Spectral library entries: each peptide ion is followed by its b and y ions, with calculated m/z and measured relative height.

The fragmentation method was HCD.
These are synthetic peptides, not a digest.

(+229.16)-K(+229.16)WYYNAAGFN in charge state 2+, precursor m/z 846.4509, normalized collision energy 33
> 133.061 = 17 (y1)
> 280.129 = 12 (y2)
> 337.151 = 3 (y3)
> 408.188 = 3 (y4)
> 479.225 = 1 (y5)
> 587.428 = 17 (b1)
> 607.342 = 99 (b5²⁺)
> 642.861 = 97 (b6²⁺)
> 678.379 = 70 (b7²⁺)
> 706.890 = 100 (b8²⁺)
> 773.507 = 7 (b2)
> 780.424 = 16 (b9²⁺)
> 936.571 = 9 (b3)
> 1099.634 = 6 (b4)
> 1213.677 = 11 (b5)
> 1284.714 = 7 (b6)
> 1355.751 = 4 (b7)
> 1412.773 = 4 (b8)

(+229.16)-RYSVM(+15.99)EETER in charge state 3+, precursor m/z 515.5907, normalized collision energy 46
> 175.119 = 100 (y1)
> 193.639 = 25 (b1²⁺)
> 275.171 = 14 (b2²⁺)
> 304.162 = 13 (y2)
> 318.687 = 20 (b3²⁺)
> 368.221 = 6 (b4²⁺)
> 386.271 = 8 (b1)
> 405.209 = 29 (y3)
> 441.739 = 3 (b5²⁺)
> 534.252 = 29 (y4)
> 549.335 = 4 (b2)
> 636.367 = 8 (b3)
> 663.294 = 31 (y5)
> 735.435 = 5 (b4)

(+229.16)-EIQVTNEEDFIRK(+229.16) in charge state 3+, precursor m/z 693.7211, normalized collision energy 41
> 266.692 = 3 (y2²⁺)
> 323.234 = 5 (y3²⁺)
> 359.213 = 82 (b1)
> 376.276 = 100 (y1)
> 396.768 = 69 (y4²⁺)
> 454.282 = 15 (y5²⁺)
> 472.297 = 69 (b2)
> 518.803 = 15 (y6²⁺)
> 532.377 = 3 (y2)
> 583.324 = 3 (y7²⁺)
> 600.355 = 79 (b3)
> 640.346 = 5 (y8²⁺)
> 690.870 = 5 (y9²⁺)
> 699.424 = 28 (b4)
> 740.404 = 8 (y10²⁺)
> 792.529 = 10 (y4)
> 800.472 = 10 (b5)
> 804.433 = 8 (y11²⁺)
> 852.444 = 5 (b12²⁺)
> 860.975 = 8 (y12²⁺)
> 907.556 = 5 (y5)
> 914.514 = 8 (b6)
> 1036.599 = 5 (y6)
> 1043.557 = 3 (b7)
> 1279.684 = 3 (y8)
> 1287.627 = 5 (b9)
> 1380.732 = 5 (y9)

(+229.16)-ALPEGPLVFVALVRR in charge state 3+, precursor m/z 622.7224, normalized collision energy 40
> 175.119 = 37 (y1)
> 301.207 = 26 (b1)
> 307.708 = 3 (y5²⁺)
> 331.220 = 2 (y2)
> 357.243 = 4 (y6²⁺)
> 414.291 = 50 (b2)
> 430.288 = 3 (y3)
> 430.777 = 7 (y7²⁺)
> 480.311 = 4 (y8²⁺)
> 511.344 = 1 (b3)
> 543.373 = 5 (y4)
> 585.380 = 3 (y10²⁺)
> 613.890 = 15 (y11²⁺)
> 614.410 = 20 (y5)
> 640.387 = 16 (b4)
> 678.411 = 2 (y12²⁺)
> 697.408 = 100 (b5)
> 713.478 = 10 (y6)
> 726.938 = 19 (y13²⁺)
> 783.480 = 5 (y14²⁺)
> 794.461 = 3 (b6)
> 846.524 = 3 (b14²⁺)
> 860.547 = 15 (y7)
> 907.545 = 25 (b7)
> 959.615 = 6 (y8)
> 1006.613 = 8 (b8)
> 1072.699 = 2 (y9)
> 1153.682 = 3 (b9)
> 1169.752 = 1 (y10)
> 1226.773 = 2 (y11)
> 1436.871 = 1 (b12)
> 1452.869 = 2 (y13)

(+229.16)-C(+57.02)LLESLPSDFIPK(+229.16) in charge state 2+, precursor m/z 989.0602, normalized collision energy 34
> 376.276 = 10 (y1)
> 390.201 = 10 (b1)
> 473.328 = 100 (y2)
> 503.285 = 11 (b2)
> 586.413 = 5 (y3)
> 616.369 = 12 (b3)
> 733.481 = 13 (y4)
> 745.412 = 18 (b4)
> 832.444 = 20 (b5)
> 848.508 = 1 (y5)
> 935.540 = 2 (y6)
> 945.528 = 30 (b6)
> 1032.593 = 22 (y7)
> 1145.677 = 2 (y8)
> 1232.709 = 3 (y9)
> 1244.639 = 9 (b9)
> 1361.751 = 2 (y10)
> 1391.708 = 4 (b10)
> 1504.792 = 6 (b11)

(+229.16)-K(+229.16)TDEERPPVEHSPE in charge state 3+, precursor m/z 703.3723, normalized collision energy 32
> 148.060 = 3 (y1)
> 245.113 = 100 (y2)
> 332.145 = 22 (y3)
> 402.255 = 19 (b3²⁺)
> 466.776 = 3 (b4²⁺)
> 469.204 = 3 (y4)
> 531.298 = 1 (b5²⁺)
> 587.428 = 2 (b1)
> 588.786 = 2 (y10²⁺)
> 609.348 = 13 (b6²⁺)
> 755.935 = 4 (b9²⁺)
> 803.503 = 9 (b3)
> 820.456 = 32 (b10²⁺)
> 888.986 = 43 (b11²⁺)
> 891.421 = 5 (y8)
> 932.502 = 69 (b12²⁺)
> 1217.689 = 2 (b6)

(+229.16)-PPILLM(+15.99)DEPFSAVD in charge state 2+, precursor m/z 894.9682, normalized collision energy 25
> 233.113 = 7 (y2)
> 391.182 = 2 (y4)
> 537.360 = 14 (b3)
> 635.304 = 18 (y6)
> 650.444 = 13 (b4)
> 763.528 = 19 (b5)
> 910.563 = 20 (b6)
> 1025.590 = 6 (b7)
> 1154.633 = 100 (b8)
> 1398.754 = 8 (b10)
> 1485.786 = 2 (b11)
> 1556.823 = 2 (b12)

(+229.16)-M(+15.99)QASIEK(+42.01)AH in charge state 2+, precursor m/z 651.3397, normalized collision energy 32
> 156.077 = 100 (y1)
> 227.114 = 35 (y2)
> 377.206 = 3 (b1)
> 397.219 = 12 (y3)
> 505.264 = 2 (b2)
> 526.262 = 4 (y4)
> 538.286 = 3 (b7²⁺)
> 576.301 = 4 (b3)
> 639.346 = 1 (y5)
> 663.333 = 5 (b4)
> 726.378 = 2 (y6)
> 776.417 = 7 (b5)
> 905.460 = 10 (b6)
> 1075.566 = 13 (b7)
> 1146.603 = 17 (b8)

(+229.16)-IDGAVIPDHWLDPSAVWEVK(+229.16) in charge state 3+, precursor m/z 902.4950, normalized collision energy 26
> 343.254 = 2 (b1)
> 376.276 = 9 (y1)
> 458.281 = 6 (b2)
> 475.344 = 7 (y2)
> 572.832 = 5 (y8²⁺)
> 574.319 = 29 (b9²⁺)
> 586.340 = 2 (b4)
> 604.387 = 7 (y3)
> 667.359 = 31 (b10²⁺)
> 685.408 = 6 (b5)
> 723.901 = 28 (b11²⁺)
> 779.927 = 3 (y11²⁺)
> 781.414 = 100 (b12²⁺)
> 790.466 = 20 (y4)
> 798.492 = 23 (b6)
> 829.941 = 3 (b13²⁺)
> 848.456 = 6 (y12²⁺)
> 873.457 = 3 (b14²⁺)
> 889.534 = 8 (y5)
> 908.975 = 8 (b15²⁺)
> 954.496 = 9 (y14²⁺)
> 958.509 = 16 (b16²⁺)
> 960.572 = 4 (y6)
> 1010.572 = 10 (b8)
> 1047.604 = 3 (y7)
> 1051.549 = 3 (b17²⁺)
> 1116.070 = 4 (b18²⁺)
> 1124.602 = 4 (y18²⁺)
> 1144.656 = 51 (y8)
> 1147.631 = 6 (b9)
> 1165.605 = 4 (b19²⁺)
> 1182.115 = 1 (y19²⁺)
> 1259.683 = 19 (y9)
> 1372.767 = 13 (y10)
> 1558.847 = 3 (y11)
> 1561.821 = 2 (b12)

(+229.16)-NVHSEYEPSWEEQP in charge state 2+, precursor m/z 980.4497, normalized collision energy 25
> 116.071 = 2 (y1)
> 244.129 = 4 (y2)
> 373.172 = 1 (y3)
> 443.282 = 2 (b2)
> 544.764 = 4 (b7²⁺)
> 580.340 = 4 (b3)
> 593.291 = 2 (b8²⁺)
> 636.807 = 5 (b9²⁺)
> 667.372 = 2 (b4)
> 688.294 = 2 (y5)
> 729.846 = 6 (b10²⁺)
> 794.367 = 23 (b11²⁺)
> 796.415 = 7 (b5)
> 858.889 = 44 (b12²⁺)
> 872.378 = 8 (y7)
> 922.918 = 100 (b13²⁺)
> 959.478 = 7 (b6)
> 1001.421 = 1 (y8)
> 1088.521 = 39 (b7)
> 1272.606 = 6 (b9)
> 1458.685 = 4 (b10)
> 1587.728 = 3 (b11)
> 1716.770 = 3 (b12)

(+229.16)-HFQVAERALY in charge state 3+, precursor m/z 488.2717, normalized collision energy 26
> 182.081 = 14 (y1)
> 184.118 = 3 (b1²⁺)
> 257.652 = 4 (b2²⁺)
> 295.165 = 1 (y2)
> 321.682 = 85 (b3²⁺)
> 367.229 = 41 (b1)
> 371.216 = 16 (b4²⁺)
> 406.734 = 3 (b5²⁺)
> 475.259 = 1 (y8²⁺)
> 514.298 = 33 (b2)
> 522.303 = 5 (y4)
> 548.793 = 1 (y9²⁺)
> 549.306 = 4 (b7²⁺)
> 584.825 = 17 (b8²⁺)
> 641.367 = 31 (b9²⁺)
> 642.356 = 30 (b3)
> 651.346 = 28 (y5)
> 722.383 = 100 (y6)
> 741.424 = 3 (b4)
> 821.452 = 73 (y7)
> 949.510 = 7 (y8)

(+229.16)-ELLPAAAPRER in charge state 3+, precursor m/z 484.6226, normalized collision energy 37
> 175.119 = 27 (y1)
> 279.161 = 9 (y4²⁺)
> 304.162 = 4 (y2)
> 314.680 = 6 (y5²⁺)
> 350.198 = 5 (y6²⁺)
> 359.213 = 32 (b1)
> 385.717 = 1 (y7²⁺)
> 434.243 = 41 (y8²⁺)
> 460.263 = 1 (y3)
> 472.297 = 70 (b2)
> 490.785 = 9 (y9²⁺)
> 547.327 = 9 (y10²⁺)
> 557.315 = 13 (y4)
> 574.853 = 6 (b9²⁺)
> 585.381 = 100 (b3)
> 628.353 = 7 (y5)
> 639.374 = 10 (b10²⁺)
> 699.390 = 9 (y6)
> 753.471 = 16 (b5)
> 770.427 = 7 (y7)
> 824.508 = 10 (b6)
> 867.480 = 33 (y8)
> 895.545 = 3 (b7)
> 980.564 = 2 (y9)
> 1093.648 = 2 (y10)

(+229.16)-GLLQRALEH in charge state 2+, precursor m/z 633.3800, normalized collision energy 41
> 156.077 = 100 (y1)
> 285.119 = 6 (y2)
> 287.192 = 16 (b1)
> 399.263 = 24 (b5²⁺)
> 400.276 = 35 (b2)
> 434.782 = 7 (b6²⁺)
> 469.241 = 5 (y4)
> 491.324 = 8 (b7²⁺)
> 513.360 = 46 (b3)
> 555.845 = 16 (b8²⁺)
> 641.418 = 24 (b4)
> 797.519 = 4 (b5)
> 866.484 = 5 (y7)

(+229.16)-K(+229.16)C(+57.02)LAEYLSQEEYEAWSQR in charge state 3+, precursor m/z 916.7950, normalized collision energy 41
> 175.119 = 19 (y1)
> 294.218 = 5 (b1²⁺)
> 303.178 = 6 (y2)
> 374.233 = 20 (b2²⁺)
> 390.210 = 11 (y3)
> 430.775 = 28 (b3²⁺)
> 466.294 = 33 (b4²⁺)
> 530.815 = 100 (b5²⁺)
> 576.289 = 9 (y4)
> 587.428 = 10 (b1)
> 612.347 = 36 (b6²⁺)
> 647.326 = 22 (y5)
> 668.889 = 13 (b7²⁺)
> 712.405 = 8 (b8²⁺)
> 747.459 = 6 (b2)
> 776.369 = 8 (y6)
> 840.955 = 4 (b10²⁺)
> 860.543 = 7 (b3)
> 931.580 = 9 (b4)
> 939.432 = 12 (y7)
> 1060.623 = 13 (b5)
> 1068.474 = 8 (y8)
> 1197.517 = 7 (y9)
> 1223.686 = 5 (b6)
> 1325.576 = 2 (y10)
> 1336.770 = 1 (b7)
> 1412.608 = 7 (y11)